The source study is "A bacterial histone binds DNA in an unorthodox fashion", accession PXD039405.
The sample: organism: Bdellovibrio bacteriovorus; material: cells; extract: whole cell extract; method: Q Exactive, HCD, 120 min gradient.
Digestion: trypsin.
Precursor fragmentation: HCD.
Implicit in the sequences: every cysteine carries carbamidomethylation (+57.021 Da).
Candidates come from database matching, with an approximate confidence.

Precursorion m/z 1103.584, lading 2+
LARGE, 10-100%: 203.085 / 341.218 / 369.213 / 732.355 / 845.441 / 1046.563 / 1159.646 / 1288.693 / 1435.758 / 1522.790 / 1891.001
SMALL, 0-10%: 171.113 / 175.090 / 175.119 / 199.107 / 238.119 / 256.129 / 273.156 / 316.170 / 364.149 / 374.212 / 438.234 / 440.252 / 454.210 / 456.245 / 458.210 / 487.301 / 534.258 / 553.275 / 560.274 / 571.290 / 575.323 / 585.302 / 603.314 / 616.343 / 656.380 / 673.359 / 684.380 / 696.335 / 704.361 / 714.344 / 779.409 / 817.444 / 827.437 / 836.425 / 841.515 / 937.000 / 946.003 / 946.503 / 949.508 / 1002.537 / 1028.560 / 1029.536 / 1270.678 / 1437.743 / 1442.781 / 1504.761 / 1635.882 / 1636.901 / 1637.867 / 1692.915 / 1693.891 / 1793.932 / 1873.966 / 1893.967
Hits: {"AMIPTGLSFEIPLGYEIQAR": "very strong, 99%"}
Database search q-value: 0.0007 | Protein: Deoxyuridine 5'-triphosphate nucleotidohydrolase (dut, P61906) | Residues: 47-66 | Measured neutral mass: 2205.153 Da | Order not fixed by the main ion series: A1-M2, Q18-A19
Fragment matches: 175.119 (y1); 374.212 (y3); 487.301 (y4); 616.343 (y5); 779.409 (y6); 836.425 (y7); 949.508 (y8); 1046.563 (y9); 1159.646 (y10); 1288.693 (y11); 1435.758 (y12); 1522.790 (y13); 1635.882 (y14); 1692.915 (y15); 1793.932 (y16); 1891.001 (y17); 946.003 (y17^2); 1002.537 (y18^2); 203.085 (b2); 316.170 (b3); 571.290 (b6); 684.380 (b7); 1028.560 (y9-18); 1029.536 (y9-17); 1270.678 (y11-18); 1504.761 (y13-18); 1873.966 (y17-17); 937.000 (y17-18^2); 553.275 (b6-18); 175.090 (a2); 656.380 (a7); 171.113 (int(GL)); 199.107 (int(PT)); 238.119 (int(PTG-18)); 256.129 (int(PTG)); 364.149 (int(SFE)); 369.213 (int(IPTG)); 456.245 (int(PTGLS)); 534.258 (int(YEIQ)); 560.274 (int(PLGYE)); 603.314 (int(PTGLSF)); 673.359 (int(PLGYEI)); 946.503 (y17^2 isotope)